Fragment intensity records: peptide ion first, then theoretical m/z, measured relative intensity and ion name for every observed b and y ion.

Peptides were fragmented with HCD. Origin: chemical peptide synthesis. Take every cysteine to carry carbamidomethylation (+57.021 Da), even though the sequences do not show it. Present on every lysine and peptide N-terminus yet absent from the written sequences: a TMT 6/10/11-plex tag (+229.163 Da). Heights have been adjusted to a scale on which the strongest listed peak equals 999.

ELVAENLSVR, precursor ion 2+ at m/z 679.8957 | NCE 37
175.119 959 y1
274.187 100 y2
359.213 999 b1
361.219 120 y3
472.297 729 b2
474.303 120 y4
571.365 779 b3
588.346 500 y5
642.402 619 b4
717.389 130 y6
771.445 769 b5
788.426 509 y7
885.488 869 b6
887.495 500 y8
998.572 200 b7
1000.579 739 y9
1085.604 190 b8

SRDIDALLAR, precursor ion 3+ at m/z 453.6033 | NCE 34
175.119 509 y1
236.666 20 y4^2
237.155 90 b2^2
246.156 230 y2
294.669 480 b3^2
317.202 20 b1
329.698 10 y6^2
351.211 30 b4^2
359.240 300 y3
408.724 999 b5^2
443.753 10 y8^2
444.243 230 b6^2
472.324 200 y4
500.785 390 b7^2
543.361 619 y5
557.327 270 b8^2
588.330 20 b3
592.845 110 b9^2
658.388 160 y6
771.472 70 y7
816.441 20 b5
886.499 30 y8
1000.562 30 b7

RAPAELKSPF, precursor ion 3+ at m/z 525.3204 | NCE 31
166.086 70 y1
193.639 110 b1^2
229.158 60 b2^2
263.139 999 y2
313.203 50 b4^2
350.171 260 y3
377.724 490 b5^2
386.271 80 b1
434.266 90 b6^2
457.308 60 b2
612.895 500 b7^2
625.398 70 b4
656.411 500 b8^2
707.429 360 y4
754.441 190 b5
820.513 250 y5
867.525 110 b6
949.556 90 y6
1117.646 70 y8

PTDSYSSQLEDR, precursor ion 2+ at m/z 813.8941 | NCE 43
175.119 999 y1
290.146 300 y2
419.188 30 y3
428.271 80 b2
532.273 30 y4
543.298 390 b3
630.330 230 b4
747.363 60 y6
793.393 120 b5
834.395 50 y7
880.425 90 b6
967.457 30 b7
1084.491 180 y9
1095.516 30 b8

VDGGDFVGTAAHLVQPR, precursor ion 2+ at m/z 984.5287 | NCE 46
175.119 310 y1
272.172 370 y2
329.239 310 b1
400.230 110 y3
444.266 589 b2
499.299 130 y4
501.287 100 b3
558.308 90 b4
612.383 110 y5
673.335 999 b5
749.442 70 y6
820.404 579 b6
891.516 100 y8
919.472 180 b7
976.494 140 b8
1049.585 100 y10
1077.541 120 b9
1148.578 130 b10
1219.616 120 b11
1295.722 90 y12
1524.792 30 y15

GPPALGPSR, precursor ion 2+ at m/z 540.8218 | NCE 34
175.119 569 y1
262.151 40 y2
287.192 899 b1
359.204 90 y3
384.244 180 b2
397.730 370 y8^2
416.225 190 y4
529.309 120 y5
552.334 999 b4
600.346 100 y6
665.418 759 b5
697.399 270 y7
722.440 949 b6
794.452 759 y8
906.525 290 b8

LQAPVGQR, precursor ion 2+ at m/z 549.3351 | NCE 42
175.119 879 y1
303.178 50 y2
314.182 30 y6^2
343.254 549 b1
360.199 110 y3
378.212 20 y7^2
459.267 30 y4
471.313 739 b2
542.350 999 b3
556.320 280 y5
627.357 190 y6
639.403 110 b4
738.471 120 b5
755.416 210 y7
795.493 90 b6

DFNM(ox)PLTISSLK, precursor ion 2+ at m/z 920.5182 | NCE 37
345.197 659 b1
376.276 679 y1
489.360 250 y2
492.266 340 b2
544.350 10 y8^2
576.392 340 y3
606.308 999 b3
663.424 679 y4
753.344 210 b4
776.508 310 y5
850.397 10 b5
877.556 320 y6
963.481 50 b6
990.640 80 y7
1064.528 50 b7
1087.692 639 y8
1177.612 20 b8
1234.728 10 y9
1264.645 10 b9

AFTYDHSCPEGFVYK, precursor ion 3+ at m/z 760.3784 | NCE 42
301.207 300 b1
376.276 480 y1
448.276 250 b2
482.740 280 b6^2
526.256 160 b7^2
539.339 549 y2
549.323 350 b3
606.271 30 b8^2
638.407 190 y3
712.387 120 b4
785.476 50 y4
827.414 999 b5
842.497 130 y5
964.473 40 b6
971.540 40 y6
1051.505 20 b7
1068.593 80 y7

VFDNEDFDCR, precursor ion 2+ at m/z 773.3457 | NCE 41
175.119 200 y1
329.239 260 b1
335.150 999 y2
450.177 30 y3
476.307 80 b2
591.334 220 b3
597.245 160 y4
705.377 80 b4
712.272 40 y5
834.419 30 b5
841.315 10 y6
949.446 110 b6
955.357 90 y7
1070.384 20 y8
1217.453 20 y9

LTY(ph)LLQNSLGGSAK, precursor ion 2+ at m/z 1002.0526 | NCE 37
343.254 729 b1
376.276 679 y1
444.302 460 b2
447.313 330 y2
534.345 230 y3
591.366 290 y4
648.388 759 y5
687.332 430 b3
761.472 270 y6
800.416 529 b4
848.504 370 y7
913.500 430 b5
962.547 999 y8
1041.558 250 b6
1090.605 300 y9
1155.601 150 b7
1203.689 240 y10
1242.633 40 b8
1316.774 110 y11
1412.739 30 b10
1559.803 30 y12
1660.851 60 y13

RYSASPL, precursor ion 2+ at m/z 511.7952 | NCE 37
229.155 999 y2
316.187 60 y3
354.206 50 b4^2
386.271 60 b1
397.722 220 b5^2
446.248 110 b6^2
636.367 30 b3
707.404 80 b4
794.436 170 b5